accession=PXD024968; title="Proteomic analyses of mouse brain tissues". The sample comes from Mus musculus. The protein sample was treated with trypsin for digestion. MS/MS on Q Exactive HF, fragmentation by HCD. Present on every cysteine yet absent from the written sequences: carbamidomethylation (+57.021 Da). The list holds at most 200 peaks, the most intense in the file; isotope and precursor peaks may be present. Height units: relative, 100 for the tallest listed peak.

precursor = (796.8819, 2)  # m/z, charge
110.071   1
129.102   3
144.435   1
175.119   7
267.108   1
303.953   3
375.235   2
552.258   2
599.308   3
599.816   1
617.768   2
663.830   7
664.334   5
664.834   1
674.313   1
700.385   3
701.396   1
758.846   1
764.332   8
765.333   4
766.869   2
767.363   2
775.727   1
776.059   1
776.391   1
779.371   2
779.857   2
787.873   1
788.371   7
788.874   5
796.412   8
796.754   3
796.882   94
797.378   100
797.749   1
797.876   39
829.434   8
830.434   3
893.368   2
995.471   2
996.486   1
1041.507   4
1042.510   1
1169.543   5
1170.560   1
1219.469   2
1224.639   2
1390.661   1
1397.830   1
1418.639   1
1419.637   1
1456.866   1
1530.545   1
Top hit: HEERPDEHGFIAR
Certainty: confident
Mods: none | Theoretical neutral mass: 1591.7492 Da | Share of listed intensity explained: 86% | Bond coverage: 8 of 12 | Measured neutral mass: 1591.749 Da
Matched peaks: imm H 110.071; y1 175.119; b2 267.108; b4 552.258; y10^2 599.308; y10^2 13C 599.816; b10^2 617.768; y11^2 663.830; y11^2 13C 664.334; y11^2 13C2 664.834; b11^2 674.313; y6 700.385; b6 764.332; b6 13C 765.333; precursor-18^2 787.873; precursor-17^2 788.371; precursor-17^2 13C 788.874; precursor^2 796.882; precursor^2 13C 797.378; precursor^2 13C2 797.876; y7 829.434; y7 13C 830.434; b7 893.368; y9 1041.507; y9 13C 1042.510; b12 1418.639; b12 13C 1419.637